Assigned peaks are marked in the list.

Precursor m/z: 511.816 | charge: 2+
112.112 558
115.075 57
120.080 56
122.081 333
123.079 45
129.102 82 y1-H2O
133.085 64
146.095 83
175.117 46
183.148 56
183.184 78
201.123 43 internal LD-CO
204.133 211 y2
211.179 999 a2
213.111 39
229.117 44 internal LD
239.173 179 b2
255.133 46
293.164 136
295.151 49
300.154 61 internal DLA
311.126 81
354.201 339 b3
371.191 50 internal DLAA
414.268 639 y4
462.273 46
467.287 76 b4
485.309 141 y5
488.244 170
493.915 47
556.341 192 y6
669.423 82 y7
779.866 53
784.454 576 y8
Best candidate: [Delta:H(2)C(2)]-VLDLAAPIGK (prob. 75%)
Observed mass: 1021.617 Da

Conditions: Species sampled: Vibrio cholerae O1 biovar El Tor str. N16961. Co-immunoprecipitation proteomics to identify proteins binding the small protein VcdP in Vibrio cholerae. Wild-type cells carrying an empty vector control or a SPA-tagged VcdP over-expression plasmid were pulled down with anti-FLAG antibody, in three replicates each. Anti-FLAG co-immunoprecipitation from mid-log LB cultures; SP3 cleanup, reduction, alkylation, trypsin digestion; nanoLC on Acclaim PepMap C18 (50 cm) coupled to Q Exactive Plus; Proteome Discoverer SequestHT search. Experimental condition: material: cell lysate immunoprecipitate; genotype: wild type with empty vector control; treatment: anti-FLAG pull-down; medium: LB; time: mid-log phase. Proteins were subjected to digestion with trypsin. Fragment spectra were generated by HCD and measured on Q Exactive Plus.